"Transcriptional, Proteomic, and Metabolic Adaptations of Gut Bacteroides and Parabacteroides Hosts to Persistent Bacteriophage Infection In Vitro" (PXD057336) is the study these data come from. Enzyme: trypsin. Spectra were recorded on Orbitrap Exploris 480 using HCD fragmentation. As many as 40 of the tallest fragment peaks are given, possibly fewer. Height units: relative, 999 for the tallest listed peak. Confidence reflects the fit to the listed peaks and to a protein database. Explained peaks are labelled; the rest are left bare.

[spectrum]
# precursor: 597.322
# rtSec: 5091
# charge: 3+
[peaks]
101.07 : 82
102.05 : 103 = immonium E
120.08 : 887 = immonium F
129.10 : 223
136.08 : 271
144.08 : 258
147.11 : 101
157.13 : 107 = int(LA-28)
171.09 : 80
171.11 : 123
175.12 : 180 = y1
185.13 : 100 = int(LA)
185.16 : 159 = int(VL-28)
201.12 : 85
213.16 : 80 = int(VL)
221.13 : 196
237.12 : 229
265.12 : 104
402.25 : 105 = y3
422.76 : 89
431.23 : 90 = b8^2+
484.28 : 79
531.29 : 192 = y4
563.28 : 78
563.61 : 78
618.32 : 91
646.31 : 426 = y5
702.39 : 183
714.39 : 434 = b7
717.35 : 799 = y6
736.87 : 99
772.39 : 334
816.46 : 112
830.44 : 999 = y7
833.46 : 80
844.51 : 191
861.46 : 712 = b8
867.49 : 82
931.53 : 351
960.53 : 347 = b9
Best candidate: KGPVFANFVLADEINR - confident
Modifications: none; Elemental formula: C82H128N22O23; Calculated mass: 1788.9523 Da; Intensity explained: 61%; Bond coverage: 8 of 15; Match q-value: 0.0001; Neutral mass: 1788.944 Da; Order not shown by the fragments: K1-N7, I14-N15